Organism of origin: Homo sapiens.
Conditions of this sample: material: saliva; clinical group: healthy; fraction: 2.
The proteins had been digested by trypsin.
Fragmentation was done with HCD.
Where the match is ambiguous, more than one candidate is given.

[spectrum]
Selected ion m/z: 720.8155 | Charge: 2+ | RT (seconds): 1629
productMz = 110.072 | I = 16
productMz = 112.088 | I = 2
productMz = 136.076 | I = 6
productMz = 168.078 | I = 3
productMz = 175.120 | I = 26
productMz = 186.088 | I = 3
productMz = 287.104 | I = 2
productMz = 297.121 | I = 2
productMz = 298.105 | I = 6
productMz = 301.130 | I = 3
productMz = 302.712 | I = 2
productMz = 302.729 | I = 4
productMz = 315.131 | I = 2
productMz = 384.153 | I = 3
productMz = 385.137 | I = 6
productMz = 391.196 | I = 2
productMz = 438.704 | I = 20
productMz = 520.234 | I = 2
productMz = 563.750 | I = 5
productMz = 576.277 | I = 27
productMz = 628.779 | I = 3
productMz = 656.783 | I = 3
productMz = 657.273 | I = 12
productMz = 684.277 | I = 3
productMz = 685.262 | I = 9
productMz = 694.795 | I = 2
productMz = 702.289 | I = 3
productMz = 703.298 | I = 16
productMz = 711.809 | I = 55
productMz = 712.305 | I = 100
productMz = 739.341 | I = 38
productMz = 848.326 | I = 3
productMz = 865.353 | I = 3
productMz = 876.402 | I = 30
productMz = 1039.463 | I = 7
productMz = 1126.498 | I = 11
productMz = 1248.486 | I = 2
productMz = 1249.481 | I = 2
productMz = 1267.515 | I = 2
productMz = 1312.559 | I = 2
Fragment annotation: 712.305 (parent-NH3²⁺); 711.809 (parent-H2O²⁺); 739.341 (y6); 876.402 (y7); 576.277 (y5); 175.120 (y1); 438.704 (y7²⁺); 110.072 (H immonium); 1126.498 (y9); 685.262 (b6-NH3); 1039.463 (y8); 385.137 (b4-NH3); 136.076 (Y immonium); 298.105 (b3-NH3); 563.750 (y9²⁺); 702.289 (b6); 848.326 (b7-NH3); 186.088 (b2); 168.078 (b2-H2O); 656.783 (y11²⁺); 684.277 (b6-H2O); 865.353 (b7); 384.153 (b4-H2O); 301.130 (int. YH); 315.131 (b3); 391.196 (y3); 1249.481 (b11-NH3); 1312.559 (y11); 520.234 (y8²⁺); 297.121 (b3-H2O); 112.088 (R-NH3 immonium); 1248.486 (b11-H2O)
Top hit: QGQ(deam)SYHYGQTDR, 99%
Molecular formula: C60H85N19O23; Precursor error: +6.9 ppm; Source protein: Repetin (RPTN, Q6XPR3); Residues the ladder does not order: G8-Q9, T10-D11